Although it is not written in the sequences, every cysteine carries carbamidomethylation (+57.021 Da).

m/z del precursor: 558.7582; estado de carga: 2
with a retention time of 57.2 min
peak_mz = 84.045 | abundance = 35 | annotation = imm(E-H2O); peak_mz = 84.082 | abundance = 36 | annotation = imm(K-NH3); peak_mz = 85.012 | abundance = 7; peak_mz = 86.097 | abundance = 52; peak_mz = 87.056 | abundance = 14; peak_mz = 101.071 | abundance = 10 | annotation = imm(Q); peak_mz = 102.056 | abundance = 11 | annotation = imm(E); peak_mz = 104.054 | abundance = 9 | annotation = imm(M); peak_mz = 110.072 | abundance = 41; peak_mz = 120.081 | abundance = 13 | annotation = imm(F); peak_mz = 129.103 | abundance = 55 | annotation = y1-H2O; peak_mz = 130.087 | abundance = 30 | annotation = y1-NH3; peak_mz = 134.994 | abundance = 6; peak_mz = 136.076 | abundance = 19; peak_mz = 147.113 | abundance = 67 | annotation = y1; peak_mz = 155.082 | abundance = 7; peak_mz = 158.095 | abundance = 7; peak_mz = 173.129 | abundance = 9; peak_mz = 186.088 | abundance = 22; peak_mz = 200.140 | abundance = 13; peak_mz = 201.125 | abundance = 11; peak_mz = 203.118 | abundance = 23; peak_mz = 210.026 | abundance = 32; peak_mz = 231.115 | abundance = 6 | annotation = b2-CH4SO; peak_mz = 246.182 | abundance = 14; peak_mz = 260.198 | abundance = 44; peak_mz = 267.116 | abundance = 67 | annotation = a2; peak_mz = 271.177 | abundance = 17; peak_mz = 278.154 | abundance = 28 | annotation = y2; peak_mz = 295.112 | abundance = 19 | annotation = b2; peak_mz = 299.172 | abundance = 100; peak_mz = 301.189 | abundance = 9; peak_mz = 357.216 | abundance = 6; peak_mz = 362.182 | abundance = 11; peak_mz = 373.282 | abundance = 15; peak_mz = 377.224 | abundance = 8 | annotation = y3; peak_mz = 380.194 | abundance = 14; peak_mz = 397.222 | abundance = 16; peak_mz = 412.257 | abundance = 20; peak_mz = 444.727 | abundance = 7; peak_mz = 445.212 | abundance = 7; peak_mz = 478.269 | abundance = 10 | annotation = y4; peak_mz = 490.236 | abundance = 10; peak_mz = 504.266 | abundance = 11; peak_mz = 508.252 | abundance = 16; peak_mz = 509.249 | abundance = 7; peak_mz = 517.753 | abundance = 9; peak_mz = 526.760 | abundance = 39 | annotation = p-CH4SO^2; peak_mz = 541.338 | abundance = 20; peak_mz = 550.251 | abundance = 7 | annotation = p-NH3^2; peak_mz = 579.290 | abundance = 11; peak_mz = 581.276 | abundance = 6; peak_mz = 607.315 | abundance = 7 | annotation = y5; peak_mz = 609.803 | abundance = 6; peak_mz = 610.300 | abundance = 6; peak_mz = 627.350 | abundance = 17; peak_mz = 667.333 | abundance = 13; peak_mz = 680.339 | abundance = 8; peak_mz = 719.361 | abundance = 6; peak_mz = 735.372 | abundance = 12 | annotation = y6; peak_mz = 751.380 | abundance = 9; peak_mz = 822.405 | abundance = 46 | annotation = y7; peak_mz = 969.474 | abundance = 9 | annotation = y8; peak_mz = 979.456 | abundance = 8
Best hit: M[Oxidation]FSQETVMK
ID confidence: high
Calculated mass: 1115.4991 Da | Error: +2.4 ppm | Bonds covered: 8 of 8 | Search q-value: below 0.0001 | From protein: Adipocyte plasma membrane-associated protein (Apmap, Q9D7N9) | Position in protein: 347-355 | Observed mass: 1115.502 Da | Residues whose order the peaks leave open: none

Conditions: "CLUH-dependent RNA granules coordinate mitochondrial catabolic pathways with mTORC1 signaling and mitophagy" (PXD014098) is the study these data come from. This sample is of Mus musculus origin. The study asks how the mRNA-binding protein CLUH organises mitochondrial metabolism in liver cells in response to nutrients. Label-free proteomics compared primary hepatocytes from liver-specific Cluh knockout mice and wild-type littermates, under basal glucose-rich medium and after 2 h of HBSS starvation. Recorded for this sample: material: primary hepatocytes; genotype: liver-specific Cluh knockout. For digestion, trypsin was used. Tandem mass spectra were obtained on Q Exactive by means of HCD fragmentation.